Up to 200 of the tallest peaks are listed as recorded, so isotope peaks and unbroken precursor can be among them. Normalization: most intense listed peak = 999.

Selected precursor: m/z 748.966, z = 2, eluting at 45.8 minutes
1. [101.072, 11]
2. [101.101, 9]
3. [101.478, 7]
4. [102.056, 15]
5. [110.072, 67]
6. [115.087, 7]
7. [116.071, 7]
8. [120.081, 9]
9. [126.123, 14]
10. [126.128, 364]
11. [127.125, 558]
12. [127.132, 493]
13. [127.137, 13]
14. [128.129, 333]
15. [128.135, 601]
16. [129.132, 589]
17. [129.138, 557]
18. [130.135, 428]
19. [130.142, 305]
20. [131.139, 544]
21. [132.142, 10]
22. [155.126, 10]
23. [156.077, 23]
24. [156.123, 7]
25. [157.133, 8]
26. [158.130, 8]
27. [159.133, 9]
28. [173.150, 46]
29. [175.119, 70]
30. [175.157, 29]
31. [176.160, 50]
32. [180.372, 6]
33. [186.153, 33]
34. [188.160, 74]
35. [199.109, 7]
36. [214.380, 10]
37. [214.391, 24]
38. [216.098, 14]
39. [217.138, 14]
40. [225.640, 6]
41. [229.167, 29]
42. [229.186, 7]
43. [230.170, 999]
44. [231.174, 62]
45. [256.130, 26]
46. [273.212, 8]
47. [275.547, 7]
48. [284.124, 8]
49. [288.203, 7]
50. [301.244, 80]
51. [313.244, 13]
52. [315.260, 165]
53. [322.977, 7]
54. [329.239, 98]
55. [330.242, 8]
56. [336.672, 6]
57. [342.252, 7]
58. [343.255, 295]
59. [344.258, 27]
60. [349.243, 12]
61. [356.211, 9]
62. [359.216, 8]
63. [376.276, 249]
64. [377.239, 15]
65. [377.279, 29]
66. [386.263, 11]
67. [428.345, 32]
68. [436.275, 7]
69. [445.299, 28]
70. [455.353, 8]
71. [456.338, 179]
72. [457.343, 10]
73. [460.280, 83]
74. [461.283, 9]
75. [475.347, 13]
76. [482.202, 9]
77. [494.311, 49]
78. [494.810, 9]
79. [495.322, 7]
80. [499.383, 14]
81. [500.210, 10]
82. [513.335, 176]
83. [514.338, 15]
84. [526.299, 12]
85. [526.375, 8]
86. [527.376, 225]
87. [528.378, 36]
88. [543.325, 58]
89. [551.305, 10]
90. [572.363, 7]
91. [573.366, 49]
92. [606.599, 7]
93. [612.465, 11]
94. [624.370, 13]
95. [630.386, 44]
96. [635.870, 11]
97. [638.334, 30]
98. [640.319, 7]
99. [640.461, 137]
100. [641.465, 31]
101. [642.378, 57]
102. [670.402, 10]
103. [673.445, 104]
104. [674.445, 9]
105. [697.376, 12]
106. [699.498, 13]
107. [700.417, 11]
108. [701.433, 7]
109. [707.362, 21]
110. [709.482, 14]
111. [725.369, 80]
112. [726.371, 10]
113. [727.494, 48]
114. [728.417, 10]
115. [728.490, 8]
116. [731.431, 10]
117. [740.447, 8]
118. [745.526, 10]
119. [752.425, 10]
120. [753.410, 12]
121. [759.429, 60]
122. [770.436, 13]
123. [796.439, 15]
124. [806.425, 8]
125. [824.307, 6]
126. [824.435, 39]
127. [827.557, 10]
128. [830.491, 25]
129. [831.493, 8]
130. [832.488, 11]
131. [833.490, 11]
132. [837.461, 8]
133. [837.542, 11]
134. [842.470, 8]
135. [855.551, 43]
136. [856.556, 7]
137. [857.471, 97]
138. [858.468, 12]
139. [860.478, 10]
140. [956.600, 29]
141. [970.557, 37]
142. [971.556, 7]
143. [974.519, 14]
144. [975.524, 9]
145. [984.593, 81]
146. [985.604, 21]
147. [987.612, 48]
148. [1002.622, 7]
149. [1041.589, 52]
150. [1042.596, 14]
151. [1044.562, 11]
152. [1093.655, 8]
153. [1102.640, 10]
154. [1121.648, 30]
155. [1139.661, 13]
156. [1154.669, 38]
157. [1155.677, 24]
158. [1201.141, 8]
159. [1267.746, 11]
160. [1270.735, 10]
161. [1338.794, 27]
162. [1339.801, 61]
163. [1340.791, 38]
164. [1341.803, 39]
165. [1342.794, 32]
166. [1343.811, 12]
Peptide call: (+229.16)-LLALSQEHK(+229.16)
Match confidence: confident, 99%
Modified residues: a TMT 6/10/11-plex tag on the N-terminus and a TMT 6/10/11-plex tag on K9
Formula: C62[13C]8H119N15[15N]2O18
Explained intensity: 79%
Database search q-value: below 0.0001
From protein: Myomesin-1 (Myom1, Q62234)
Protein positions: 1214-1222
Observed mass: 1495.917 Da
Peak identities:
  101.072 immonium Q
  102.056 immonium E
  110.072 immonium H
  126.123 reporter
  126.128 reporter
  127.125 reporter
  127.132 reporter
  127.137 reporter
  128.129 reporter
  128.135 reporter
  129.132 reporter
  129.138 reporter
  130.135 reporter
  130.142 reporter
  131.139 reporter
  132.142 reporter M+1
  216.098 internal-SQ
  230.170 whole tag
  231.174 whole tag M+1
  315.260 a1
  343.255 b1
  344.258 b1 M+1
  376.276 y1
  377.279 y1 M+1
  428.345 a2
  456.338 b2
  457.343 b2 M+1
  482.202 internal-SQEH
  495.322 y2-H2O
  499.383 a3
  513.335 y2
  514.338 y2 M+1
  527.376 b3
  528.378 b3 M+1
  612.465 a4
  624.370 y3-H2O
  640.461 b4
  641.465 b4 M+1
  642.378 y3
  699.498 a5
  709.482 b5-H2O
  727.494 b5
  740.447 p-NH3(2+)
  752.425 y4-H2O
  753.410 y4-NH3
  770.436 y4
  827.557 a6
  837.542 b6-H2O
  855.551 b6
  856.556 b6 M+1
  857.471 y5
  858.468 y5 M+1
  956.600 a7
  970.557 y6
  971.556 y6 M+1
  984.593 b7
  985.604 b7 M+1
  1041.589 y7
  1042.596 y7 M+1
  1093.655 a8
  1121.648 b8
  1154.669 y8
  1155.677 y8 M+1
Probable second peptide in the scan: (+229.16)-VMLGETNPADSK(+229.16)PGTIR (3+, m/z 748.75): y1 175.119, y2 288.203, b2 460.280, y5 543.325, b3 573.366, b4 630.386, b5 759.429, b6 860.478, b7 974.519, y7 987.612, y8 1102.640, y10 1270.735

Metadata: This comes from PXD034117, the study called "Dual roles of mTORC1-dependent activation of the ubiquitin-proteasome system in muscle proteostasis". This sample is of Mus musculus origin. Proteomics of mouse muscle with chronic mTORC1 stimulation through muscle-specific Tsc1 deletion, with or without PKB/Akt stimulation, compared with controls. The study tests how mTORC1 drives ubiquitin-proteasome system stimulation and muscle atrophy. Recorded for this sample: material: skeletal muscle. The digestion used trypsin. The experiment used Q Exactive HF as its mass spectrometer.